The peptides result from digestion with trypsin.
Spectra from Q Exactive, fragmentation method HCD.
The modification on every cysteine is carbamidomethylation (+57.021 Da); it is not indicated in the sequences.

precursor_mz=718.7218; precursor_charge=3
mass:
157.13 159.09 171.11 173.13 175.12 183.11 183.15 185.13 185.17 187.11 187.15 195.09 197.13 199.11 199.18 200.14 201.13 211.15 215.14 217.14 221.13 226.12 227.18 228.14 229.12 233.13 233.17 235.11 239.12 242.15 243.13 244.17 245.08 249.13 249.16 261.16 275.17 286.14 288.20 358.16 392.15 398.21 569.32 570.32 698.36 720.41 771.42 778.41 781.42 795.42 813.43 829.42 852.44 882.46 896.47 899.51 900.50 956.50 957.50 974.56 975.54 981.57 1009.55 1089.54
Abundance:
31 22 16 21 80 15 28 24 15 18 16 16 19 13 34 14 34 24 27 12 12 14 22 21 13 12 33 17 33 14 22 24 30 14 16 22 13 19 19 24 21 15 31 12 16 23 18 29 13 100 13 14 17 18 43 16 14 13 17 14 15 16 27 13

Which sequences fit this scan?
{"VADELLFEDLLTPEGSHIR": "99%"}

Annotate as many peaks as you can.
b(2) at 171.11, y(1) at 175.12, b(3) at 286.14, y(2) at 288.20, int(DEL) at 358.16, int(FED) at 392.15, y(7)²⁺ at 398.21, y(5) at 569.32, y(6) at 698.36, y(7) at 795.42, y(8) at 896.47, y(9) at 1009.55

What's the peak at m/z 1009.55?
The peak at m/z 1009.55 is assigned to y(9), which represents the last 9 residues (LTPEGSHIR), charge 1+.

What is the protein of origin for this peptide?
Spectrin alpha chain, erythrocytic 1 (Spta1, D4A678, Rattus norvegicus), residues 1138 to 1156.